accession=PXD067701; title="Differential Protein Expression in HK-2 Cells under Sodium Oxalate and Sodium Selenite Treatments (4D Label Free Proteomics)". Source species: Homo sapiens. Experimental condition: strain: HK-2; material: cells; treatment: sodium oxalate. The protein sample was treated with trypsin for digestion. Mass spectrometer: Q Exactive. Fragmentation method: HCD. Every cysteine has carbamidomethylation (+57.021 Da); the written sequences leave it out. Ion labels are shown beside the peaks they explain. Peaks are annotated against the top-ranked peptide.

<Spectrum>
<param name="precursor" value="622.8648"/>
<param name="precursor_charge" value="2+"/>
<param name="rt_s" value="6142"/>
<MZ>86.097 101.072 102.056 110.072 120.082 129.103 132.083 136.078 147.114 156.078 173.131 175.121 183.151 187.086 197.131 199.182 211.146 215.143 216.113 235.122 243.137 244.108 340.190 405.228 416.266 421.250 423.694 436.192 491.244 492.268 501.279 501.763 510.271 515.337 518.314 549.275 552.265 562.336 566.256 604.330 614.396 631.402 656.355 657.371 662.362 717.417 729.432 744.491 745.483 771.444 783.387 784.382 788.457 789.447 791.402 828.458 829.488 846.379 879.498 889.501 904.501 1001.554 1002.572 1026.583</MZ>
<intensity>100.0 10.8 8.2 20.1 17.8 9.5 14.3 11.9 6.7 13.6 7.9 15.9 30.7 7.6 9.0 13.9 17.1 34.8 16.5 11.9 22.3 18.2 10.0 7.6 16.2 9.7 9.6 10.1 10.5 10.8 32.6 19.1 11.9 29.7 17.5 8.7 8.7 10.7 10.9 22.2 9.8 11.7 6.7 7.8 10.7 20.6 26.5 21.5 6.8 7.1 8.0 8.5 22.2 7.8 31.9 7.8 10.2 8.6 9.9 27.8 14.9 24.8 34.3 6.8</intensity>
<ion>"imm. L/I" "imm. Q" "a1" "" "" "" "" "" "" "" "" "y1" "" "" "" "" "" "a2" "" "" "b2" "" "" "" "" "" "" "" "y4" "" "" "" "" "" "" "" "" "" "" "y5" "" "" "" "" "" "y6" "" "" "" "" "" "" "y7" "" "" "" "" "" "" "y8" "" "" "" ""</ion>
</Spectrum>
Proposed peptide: EILTAIIQGMR - high, 99%
Error: +15.4 ppm | Bond coverage: 7 of 10 | Measured neutral mass: 1243.715 Da | Specificity: one end was not made by the enzyme | Residues whose order the peaks leave open: E1-I2, Q8-M10